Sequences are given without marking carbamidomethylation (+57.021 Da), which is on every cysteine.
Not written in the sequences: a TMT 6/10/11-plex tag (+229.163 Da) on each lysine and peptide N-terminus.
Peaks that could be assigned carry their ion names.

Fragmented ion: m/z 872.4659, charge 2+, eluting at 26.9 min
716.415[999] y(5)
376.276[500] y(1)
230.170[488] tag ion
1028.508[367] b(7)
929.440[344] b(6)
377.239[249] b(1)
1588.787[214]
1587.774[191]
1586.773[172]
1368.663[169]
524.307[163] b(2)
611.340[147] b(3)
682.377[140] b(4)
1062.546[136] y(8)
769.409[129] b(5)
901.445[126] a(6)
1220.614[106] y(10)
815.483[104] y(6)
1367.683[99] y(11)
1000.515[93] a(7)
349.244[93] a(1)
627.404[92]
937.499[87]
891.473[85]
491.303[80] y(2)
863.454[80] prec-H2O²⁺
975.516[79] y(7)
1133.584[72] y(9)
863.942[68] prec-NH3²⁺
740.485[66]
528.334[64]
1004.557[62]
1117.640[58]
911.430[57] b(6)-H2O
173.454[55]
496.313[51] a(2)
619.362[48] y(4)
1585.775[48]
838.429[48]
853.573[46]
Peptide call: FFSASCVPGADK [probable]
Modified residues: only the fixed ones; Precursor error: +6.0 ppm; Explained intensity: 77%; Bond coverage: 10 of 11; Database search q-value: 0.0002; From protein: Lactotransferrin (LTF, P02788); Location: 171-182; Protein's organism: Homo sapiens; Neutral mass: 1742.917 Da; Residues the ladder does not order: G9-A10
Further peaks fit a co-eluting peptide: ANLVLLSGANEGK (2+), giving b(3) 528.33, b(4) 627.40, b(5) 740.49, b(6) 853.57, y(7) 891.47, y(8) 1004.56, y(9) 1117.64

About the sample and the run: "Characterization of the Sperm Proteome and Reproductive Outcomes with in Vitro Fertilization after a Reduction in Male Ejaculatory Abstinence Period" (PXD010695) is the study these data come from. The sample derives from Homo sapiens. The sample: material: sperm from semen; clinical group: normal. Digestion protease: trypsin. MS instrument: Orbitrap Fusion | fragmentation: HCD.